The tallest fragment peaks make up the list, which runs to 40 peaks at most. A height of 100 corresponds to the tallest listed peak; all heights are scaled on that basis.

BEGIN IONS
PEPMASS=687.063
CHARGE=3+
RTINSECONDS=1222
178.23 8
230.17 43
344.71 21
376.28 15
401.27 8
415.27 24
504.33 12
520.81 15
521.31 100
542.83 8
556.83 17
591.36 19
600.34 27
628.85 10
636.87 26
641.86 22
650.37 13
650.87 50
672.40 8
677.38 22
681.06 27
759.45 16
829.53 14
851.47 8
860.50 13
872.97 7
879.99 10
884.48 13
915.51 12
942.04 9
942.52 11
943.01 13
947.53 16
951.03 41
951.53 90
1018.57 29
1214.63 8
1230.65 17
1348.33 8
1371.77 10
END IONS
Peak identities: 376.28 -> y1+, 504.33 -> y2+, 591.36 -> y3+, 344.71 -> y4++, 759.45 -> y5+, 860.50 -> y6+, 947.53 -> y7+, 1018.57 -> y8+, 1230.65 -> y10+, 879.99 -> y13++, 829.53 -> b4+, 415.27 -> b4++, 521.31 -> b6++, 556.83 -> b7++, 600.34 -> b8++, 650.87 -> b9++, 1371.77 -> b10+, 641.86 -> b9-H2O++, 677.38 -> b10-H2O++, 681.06 -> prec-H2O+++, 230.17 -> intact tag
Call: (tmt)-AGK(tmt)NPDASTAPSQK(tmt) [confident]
Formula: C80[13C]12H154N21[15N]3O28
Calculated mass: 2058.1678 Da
Backbone bonds with an ion: 10 of 13
Source protein: Uncharacterized protein (H1-8, A0ABI7Y2M8)
Position in protein: 281-294
Protein's organism: Felis catus
Measured neutral mass: 2058.167 Da
Order not shown by the fragments: G2-N4, P5-D6

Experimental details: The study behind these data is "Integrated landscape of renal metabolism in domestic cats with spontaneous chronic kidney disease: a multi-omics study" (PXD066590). The sample was sourced from Felis catus. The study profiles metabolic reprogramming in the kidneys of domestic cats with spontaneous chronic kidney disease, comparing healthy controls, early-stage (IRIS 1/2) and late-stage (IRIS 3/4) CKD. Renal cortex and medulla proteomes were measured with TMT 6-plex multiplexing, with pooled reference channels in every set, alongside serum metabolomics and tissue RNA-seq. Peptides were generated by digestion with trypsin. Mass spectrometer used: Orbitrap Fusion Lumos.